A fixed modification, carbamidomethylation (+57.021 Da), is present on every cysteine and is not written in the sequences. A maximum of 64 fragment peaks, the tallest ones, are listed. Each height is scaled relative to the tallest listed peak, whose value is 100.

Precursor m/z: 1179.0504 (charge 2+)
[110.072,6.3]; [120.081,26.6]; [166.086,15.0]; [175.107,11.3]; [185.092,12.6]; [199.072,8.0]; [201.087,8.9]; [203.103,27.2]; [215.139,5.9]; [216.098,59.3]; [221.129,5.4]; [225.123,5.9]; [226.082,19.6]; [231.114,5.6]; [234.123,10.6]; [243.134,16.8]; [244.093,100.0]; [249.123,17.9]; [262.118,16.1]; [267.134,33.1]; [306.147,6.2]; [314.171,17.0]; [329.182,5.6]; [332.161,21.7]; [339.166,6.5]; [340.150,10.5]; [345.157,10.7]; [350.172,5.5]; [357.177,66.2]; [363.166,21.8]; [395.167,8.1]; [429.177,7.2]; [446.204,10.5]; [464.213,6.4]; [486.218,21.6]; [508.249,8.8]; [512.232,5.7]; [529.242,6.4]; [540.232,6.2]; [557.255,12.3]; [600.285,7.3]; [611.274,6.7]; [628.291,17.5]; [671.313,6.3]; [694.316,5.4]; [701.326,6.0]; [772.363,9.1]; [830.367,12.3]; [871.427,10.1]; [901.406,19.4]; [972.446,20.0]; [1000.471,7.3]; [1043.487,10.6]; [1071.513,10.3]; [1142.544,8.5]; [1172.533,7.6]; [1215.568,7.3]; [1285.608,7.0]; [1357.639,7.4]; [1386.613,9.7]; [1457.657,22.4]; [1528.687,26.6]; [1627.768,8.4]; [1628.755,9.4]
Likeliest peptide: NELEAAETYLDHAAVTNFTTF
Estimated confidence: 98%
Other possibilities: n/a
Mods: none
Formula: C105H153N25O37
Calculated mass: 2356.0859 Da
Explained intensity: 73%
Bonds covered: 11 of 20
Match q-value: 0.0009
Measured neutral mass: 2356.086 Da
Termini: one end was not made by the enzyme
Labelled peaks:
- immonium H, 110.07
- immonium F, 120.08
- y1, 166.09
- internal TT-CO, 175.11
- internal TT-H2O, 185.09
- internal EA, 201.09
- internal TT, 203.10
- internal EL-CO, 215.14
- a2, 216.10
- internal EL-H2O, 225.12
- b2-H2O, 226.08
- internal NF-CO, 234.12
- internal EL, 243.13
- b2, 244.09
- y2-H2O, 249.12
- internal NF, 262.12
- y2, 267.13
- internal LEA, 314.17
- a3, 329.18
- b3-H2O, 339.17
- b3-NH3, 340.15
- internal TNF-H2O, 345.16
- y3-H2O, 350.17
- b3, 357.18
- internal TNF, 363.17
- internal DHAA, 395.17
- internal TNFT, 464.21
- b4, 486.22
- internal YLDH, 529.24
- b5-NH3, 540.23
- b5, 557.26
- b6-NH3, 611.27
- b6, 628.29
- b12, 1386.61
- b13, 1457.66
- b14, 1528.69
- b15, 1627.77

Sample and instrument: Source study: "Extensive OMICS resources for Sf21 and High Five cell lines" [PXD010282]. Species in the dataset: Spodoptera frugiperda and Trichoplusia ni. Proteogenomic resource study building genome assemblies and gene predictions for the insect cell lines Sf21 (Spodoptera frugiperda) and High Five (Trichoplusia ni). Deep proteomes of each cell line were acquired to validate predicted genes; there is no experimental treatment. Conditions of this sample: strain: Sf21; material: cells; extract: tryptic peptides, high pH reversed-phase prefractionated; method: MaxQuant Andromeda peak list, HCD FTMS. The digest was prepared with trypsin. The peak lists were processed by MaxQuant, which moves fragments of known charge to their 1+ m/z.